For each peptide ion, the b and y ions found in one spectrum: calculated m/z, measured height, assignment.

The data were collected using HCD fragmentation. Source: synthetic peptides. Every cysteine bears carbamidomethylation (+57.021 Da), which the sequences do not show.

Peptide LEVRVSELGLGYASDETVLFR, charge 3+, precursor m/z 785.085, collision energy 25
175.119   14 = y1; 243.134   8 = b2; 322.187   21 = y2
342.202   3 = b3; 435.271   30 = y3; 463.769   4 = b8(2+)
492.280   16 = b9(2+); 498.303   3 = b4; 519.267   6 = y9(2+)
534.340   16 = y4; 548.822   15 = b10(2+); 577.332   44 = b11(2+)
597.372   5 = b5; 600.798   6 = y10(2+); 629.309   7 = y11(2+)
635.388   22 = y5; 658.864   19 = b12(2+); 684.404   3 = b6
685.851   8 = y12(2+); 694.383   17 = b13(2+); 714.362   4 = y13(2+)
737.899   6 = b14(2+); 764.430   19 = y6; 770.904   4 = y14(2+)
795.412   6 = b15(2+); 813.446   12 = b7; 879.457   32 = y7
926.531   17 = b8; 966.489   100 = y8; 983.552   42 = b9
1037.526   70 = y9; 1096.636   28 = b10; 1153.658   55 = b11
1200.589   17 = y10; 1257.611   23 = y11; 1316.721   10 = b12

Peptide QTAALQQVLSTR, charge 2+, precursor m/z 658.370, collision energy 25
175.119   8 = y1; 230.114   42 = b2; 276.167   14 = y2
301.151   15 = b3; 363.199   75 = y3; 372.188   21 = b4
416.238   7 = y7(2+); 472.780   13 = y8(2+); 476.283   56 = y4
485.272   15 = b5; 508.298   5 = y9(2+); 543.817   6 = y10(2+)
575.351   40 = y5; 594.341   4 = y11(2+); 613.330   8 = b6
703.410   74 = y6; 741.389   3 = b7; 831.468   100 = y7
840.457   4 = b8; 944.552   48 = y8; 953.541   5 = b9
1015.589   33 = y9; 1086.627   46 = y10; 1187.674   4 = y11

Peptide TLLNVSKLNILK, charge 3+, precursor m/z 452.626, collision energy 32
147.113   32 = y1; 187.144   100 = y3(2+); 215.139   19 = b2
260.197   11 = y2; 514.827   10 = y9(2+); 571.369   17 = y10(2+)
600.408   12 = y5; 728.503   5 = y6; 815.535   32 = y7
914.603   8 = y8; 1028.646   6 = y9

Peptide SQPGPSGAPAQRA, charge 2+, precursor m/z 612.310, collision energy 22
216.098   8 = b2; 246.156   1 = y2; 313.151   1 = b3
370.172   1 = b4; 374.215   1 = y3; 427.728   1 = y9(2+)
456.238   1 = y10(2+); 467.225   1 = b5; 504.765   100 = y11(2+)
542.305   2 = y5; 554.257   1 = b6; 567.786   1 = b12(2+)
568.794   1 = y12(2+); 611.278   1 = b7; 613.342   1 = y6
670.363   1 = y7; 682.315   1 = b8; 757.395   1 = y8
850.405   1 = b10; 854.448   1 = y9; 911.469   1 = y10
1008.522   8 = y11

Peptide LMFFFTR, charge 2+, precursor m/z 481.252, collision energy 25
175.119   5 = y1; 245.132   24 = b2; 359.190   6 = y5(2+)
423.235   13 = y3; 570.303   26 = y4; 717.372   100 = y5
848.412   22 = y6

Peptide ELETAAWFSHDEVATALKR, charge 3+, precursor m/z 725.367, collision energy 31
175.119   38 = y1; 243.134   29 = b2; 372.177   8 = b3
416.298   10 = y3; 487.335   9 = y4; 544.261   6 = b5
570.312   28 = y10(2+); 588.383   13 = y5; 613.828   37 = y11(2+)
659.420   25 = y6; 687.362   53 = y12(2+); 758.488   11 = y7
780.402   81 = y13(2+); 801.378   4 = b7; 815.920   100 = y14(2+)
851.439   66 = y15(2+); 887.531   15 = y8; 901.963   69 = y16(2+)
966.484   55 = y17(2+); 1002.558   21 = y9; 1139.617   14 = y10
1226.649   22 = y11; 1373.717   12 = y12

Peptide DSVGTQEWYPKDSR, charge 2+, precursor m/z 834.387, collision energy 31
175.119   8 = y1; 203.066   11 = b2; 262.151   90 = y2
302.135   5 = b3; 359.156   11 = b4; 377.178   12 = y3
460.204   5 = b5; 476.238   1 = y7(2+); 505.273   4 = y4
588.262   4 = b6; 602.326   100 = y5; 604.788   5 = y9(2+)
655.312   9 = y10(2+); 683.823   21 = y11(2+); 717.305   10 = b7
733.357   11 = y12(2+); 747.331   1 = b13(2+); 765.389   45 = y6
776.873   8 = y13(2+); 903.384   5 = b8; 951.468   41 = y7
1066.448   5 = b9; 1080.511   33 = y8; 1208.569   21 = y9
1291.595   2 = b11; 1309.617   8 = y10; 1366.639   22 = y11
1406.622   11 = b12

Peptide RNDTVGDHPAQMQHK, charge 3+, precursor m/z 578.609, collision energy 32
147.113   14 = y1; 284.172   15 = y2; 386.178   13 = b3
420.213   47 = y7(2+); 448.204   45 = b8(2+); 487.226   3 = b4
488.743   10 = y8(2+); 532.249   9 = b10(2+); 543.271   5 = y4
586.294   3 = b5; 596.279   27 = b11(2+); 643.316   5 = b6
661.799   17 = b12(2+); 671.329   11 = y5; 725.828   45 = b13(2+)
742.366   17 = y6; 758.343   100 = b7; 794.358   12 = b14(2+)
839.419   73 = y7; 895.402   55 = b8

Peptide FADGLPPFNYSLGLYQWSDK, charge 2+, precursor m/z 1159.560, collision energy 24
262.140   2 = y2; 334.140   2 = b3; 349.172   2 = y3
391.161   2 = b4; 504.245   8 = b5; 826.373   3 = y6
907.941   100 = y15(2+); 996.479   2 = y8; 1196.595   2 = y10
1359.658   2 = y11; 1473.701   2 = y12; 1717.822   2 = y14
1783.869   2 = b16; 1814.875   16 = y15

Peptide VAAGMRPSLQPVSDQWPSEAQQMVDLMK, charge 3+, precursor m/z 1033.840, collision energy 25
147.113   10 = y1; 171.113   8 = b2; 242.150   6 = b3
278.153   10 = y2; 506.264   25 = y4; 506.274   25 = b10(2+)
554.800   7 = b11(2+); 586.313   14 = b6; 604.334   12 = b12(2+)
605.333   8 = y5; 688.831   47 = y12(2+); 705.364   7 = b14(2+)
736.373   11 = y6; 769.393   15 = b15(2+); 770.398   15 = b8
781.871   17 = y13(2+); 862.433   46 = b16(2+); 864.432   12 = y7
883.482   10 = b9; 992.490   12 = y8; 1011.540   86 = b10
1044.990   10 = y18(2+); 1063.527   8 = y9; 1192.570   7 = y10
1207.662   12 = b12; 1279.602   11 = y11; 1294.694   5 = b13
1335.654   8 = y23(2+); 1376.655   100 = y12; 1409.721   13 = b14
1537.779   18 = b15; 1562.734   7 = y13; 1723.858   20 = b16

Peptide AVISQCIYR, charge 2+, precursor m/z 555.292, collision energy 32
171.113   25 = b2; 175.119   8 = y1; 284.197   5 = b3
306.152   1 = y4(2+); 338.182   6 = y2; 370.181   1 = y5(2+)
371.229   2 = b4; 413.697   2 = y6(2+); 451.266   5 = y3
470.239   1 = y7(2+); 611.297   19 = y4; 739.356   22 = y5
826.388   100 = y6; 939.472   65 = y7; 1038.540   1 = y8